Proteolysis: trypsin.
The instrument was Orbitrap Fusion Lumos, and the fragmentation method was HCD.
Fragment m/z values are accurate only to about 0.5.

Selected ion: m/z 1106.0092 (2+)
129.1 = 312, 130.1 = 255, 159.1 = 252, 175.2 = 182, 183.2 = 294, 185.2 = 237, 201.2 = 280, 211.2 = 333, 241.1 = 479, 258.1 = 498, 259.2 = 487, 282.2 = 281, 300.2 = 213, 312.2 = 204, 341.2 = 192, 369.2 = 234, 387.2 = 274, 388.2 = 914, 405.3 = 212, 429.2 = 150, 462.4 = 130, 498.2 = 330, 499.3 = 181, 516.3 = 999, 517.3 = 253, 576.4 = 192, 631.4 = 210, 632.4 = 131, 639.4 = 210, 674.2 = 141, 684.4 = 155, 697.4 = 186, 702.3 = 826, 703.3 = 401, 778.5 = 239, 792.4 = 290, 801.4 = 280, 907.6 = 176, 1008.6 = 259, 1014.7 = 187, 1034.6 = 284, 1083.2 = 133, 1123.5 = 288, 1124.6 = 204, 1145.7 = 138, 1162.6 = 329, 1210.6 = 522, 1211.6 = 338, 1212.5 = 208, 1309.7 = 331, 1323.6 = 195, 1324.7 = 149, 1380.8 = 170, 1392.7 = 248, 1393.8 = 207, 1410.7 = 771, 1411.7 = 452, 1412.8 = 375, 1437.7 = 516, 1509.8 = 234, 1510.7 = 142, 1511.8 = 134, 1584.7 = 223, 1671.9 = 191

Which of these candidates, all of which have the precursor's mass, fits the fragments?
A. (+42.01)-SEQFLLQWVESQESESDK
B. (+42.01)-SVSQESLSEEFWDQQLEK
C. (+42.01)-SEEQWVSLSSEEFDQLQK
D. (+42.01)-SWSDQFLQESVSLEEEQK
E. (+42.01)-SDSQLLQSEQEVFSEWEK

Answer: C ((+42.01)-SEEQWVSLSSEEFDQLQK).

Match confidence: 0.99
Ion assignments: 631.4 (y(5)), 778.5 (y(6) +F), 907.6 (y(7) +E), 1123.5 (y(9) +SE), 1210.6 (y(10) +S), 1323.6 (y(11) +L), 1410.7 (y(12) +S), 1509.8 (y(13) +V), 130.1 (b(1) +(+42.01)-S), 702.3 (b(5)), 801.4 (b(6) +V), 129.1 (y(1)-H2O), 258.1 (y(2)-NH3), 1392.7 (y(12)-H2O), 241.1 (b(2)-H2O), 684.4 (b(5)-H2O), 388.2 (b(3) or y(3)), 498.2 (b(4)-H2O or y(4)-H2O), 516.3 (y(4) or b(4)), 159.1 (imm(W)), 703.3 (b(5) iso1), 1124.6 (y(9) iso1), 1211.6 (y(10) iso1), 1324.7 (y(11) iso1), 1393.8 (y(12)-H2O iso1), 1411.7 (y(12) iso1), 1510.7 (y(13) iso1)